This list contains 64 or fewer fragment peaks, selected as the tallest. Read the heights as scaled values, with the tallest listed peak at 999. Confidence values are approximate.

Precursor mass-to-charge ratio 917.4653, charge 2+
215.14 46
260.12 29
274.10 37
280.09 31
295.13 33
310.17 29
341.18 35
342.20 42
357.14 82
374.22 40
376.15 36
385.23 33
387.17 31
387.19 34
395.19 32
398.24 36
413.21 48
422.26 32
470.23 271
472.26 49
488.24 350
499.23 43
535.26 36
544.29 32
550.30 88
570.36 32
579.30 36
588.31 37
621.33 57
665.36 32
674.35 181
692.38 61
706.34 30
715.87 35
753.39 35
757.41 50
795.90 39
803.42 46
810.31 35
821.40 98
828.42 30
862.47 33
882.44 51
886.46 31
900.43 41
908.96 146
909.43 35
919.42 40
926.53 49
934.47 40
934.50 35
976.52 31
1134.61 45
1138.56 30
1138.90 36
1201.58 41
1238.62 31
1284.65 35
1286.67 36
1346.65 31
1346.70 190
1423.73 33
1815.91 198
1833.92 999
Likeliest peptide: LDTGTPDSLLEAAEFVR - secure, 99%
Elemental formula: C80H128N20O29
Theoretical neutral mass: 1832.9156 Da
Precursor error: +0.2 ppm
Explained intensity: 61%
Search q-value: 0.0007
Organism: Caulobacter vibrioides
Observed mass: 1832.916 Da
Peptide ends: one end was not made by the enzyme
Assigned peaks: 260.12 int TGT, 274.10 int DTG, 387.19 b4+, 413.21 int PDSL, 470.23 b5-H2O+, 488.24 b5+, 550.30 y4+, 621.33 y5+, 674.35 y6-H2O+, 692.38 y6+, 715.87 y13-NH3++, 803.42 y15++, 821.40 y7+, 900.43 b9+, 908.96 p-NH3++, 934.50 y8+, 1134.61 y10+, 1284.65 b13+, 1346.70 y12+, 1833.92 p+

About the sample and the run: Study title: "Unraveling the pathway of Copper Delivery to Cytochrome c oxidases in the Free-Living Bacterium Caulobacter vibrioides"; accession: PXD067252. This one is from Caulobacter vibrioides NA1000. Recorded for this sample: strain: NA1000; material: whole cells. Protein digestion was performed with trypsin. MS/MS acquired on timsTOF Pro.